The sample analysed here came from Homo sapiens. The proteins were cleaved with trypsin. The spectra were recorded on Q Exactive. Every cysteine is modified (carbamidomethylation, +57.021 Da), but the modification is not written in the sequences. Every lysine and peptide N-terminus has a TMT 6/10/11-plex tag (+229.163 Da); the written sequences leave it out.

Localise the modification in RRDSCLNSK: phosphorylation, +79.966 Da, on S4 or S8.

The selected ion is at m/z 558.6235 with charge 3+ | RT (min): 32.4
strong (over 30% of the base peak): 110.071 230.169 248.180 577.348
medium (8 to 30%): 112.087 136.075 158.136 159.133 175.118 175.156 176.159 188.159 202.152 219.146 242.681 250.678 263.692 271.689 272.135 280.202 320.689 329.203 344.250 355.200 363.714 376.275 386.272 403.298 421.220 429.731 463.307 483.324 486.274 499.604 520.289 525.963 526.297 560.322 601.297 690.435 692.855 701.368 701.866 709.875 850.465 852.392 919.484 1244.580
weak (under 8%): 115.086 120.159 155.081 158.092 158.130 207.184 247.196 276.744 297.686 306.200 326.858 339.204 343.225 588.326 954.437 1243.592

The modification is placed on S4, which gives RRDS[Phospho]CLNSK. The fragment evidence, y2 at 463.307, y3 at 577.348 and y4 at 690.435, agrees with S4 but not with S8.

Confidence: 0.99
Fragment annotation: immonium R-NH3 112.087 | cleaved tag 230.169 | b2²⁺ 271.689 | b3-NH3²⁺ 320.689 | b3²⁺ 329.203 | b4-H3PO4²⁺ 363.714 | y1 376.275 | b1 386.272 | y2 463.307 | prec-H3PO4³⁺ 525.963 | y3-NH3 560.322 | y3 577.348 | y4 690.435 | y5 850.465 | y6-H3PO4 919.484